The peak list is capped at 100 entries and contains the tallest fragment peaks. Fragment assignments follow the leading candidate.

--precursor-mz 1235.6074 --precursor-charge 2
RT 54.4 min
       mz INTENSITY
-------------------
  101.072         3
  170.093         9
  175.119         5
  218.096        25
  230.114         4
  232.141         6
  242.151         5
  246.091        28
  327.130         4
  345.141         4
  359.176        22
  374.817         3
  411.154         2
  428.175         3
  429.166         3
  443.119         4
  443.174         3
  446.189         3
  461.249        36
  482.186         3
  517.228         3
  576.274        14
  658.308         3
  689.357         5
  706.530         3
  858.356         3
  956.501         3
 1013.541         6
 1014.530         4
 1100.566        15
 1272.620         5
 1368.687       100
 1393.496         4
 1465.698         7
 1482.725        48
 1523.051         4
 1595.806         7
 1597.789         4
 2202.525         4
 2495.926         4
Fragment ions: [(101.072, "imm(Q)"), (175.119, "y1+"), (218.096, "a2+"), (230.114, "internal-QT"), (232.141, "y2+"), (242.151, "internal-IQ"), (246.091, "b2+"), (327.130, "internal-QTD-H2O"), (345.141, "internal-QTD"), (359.176, "b3+"), (446.189, "internal-QTDT"), (461.249, "y4+"), (576.274, "y5+"), (689.357, "y6+"), (858.356, "b8-NH3+"), (956.501, "y9+"), (1013.541, "y10+"), (1100.566, "y11+"), (1368.687, "y14+"), (1465.698, "y15-NH3+"), (1482.725, "y15+"), (1595.806, "y16+")]
ID: NMIQTDTAINPGNSGGPLLDTQGR (firm, 99%)
Elemental formula: C101H168N32O38S
Monoisotopic mass: 2469.1918 Da
Error: +3.4 ppm
Measured neutral mass: 2469.200 Da

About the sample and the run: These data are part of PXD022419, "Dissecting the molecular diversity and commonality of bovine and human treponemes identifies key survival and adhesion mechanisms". Conditions of this sample: material: cell pellet. Digestion of the proteins employed trypsin. The mass spectrometer used for acquisition was Q Exactive.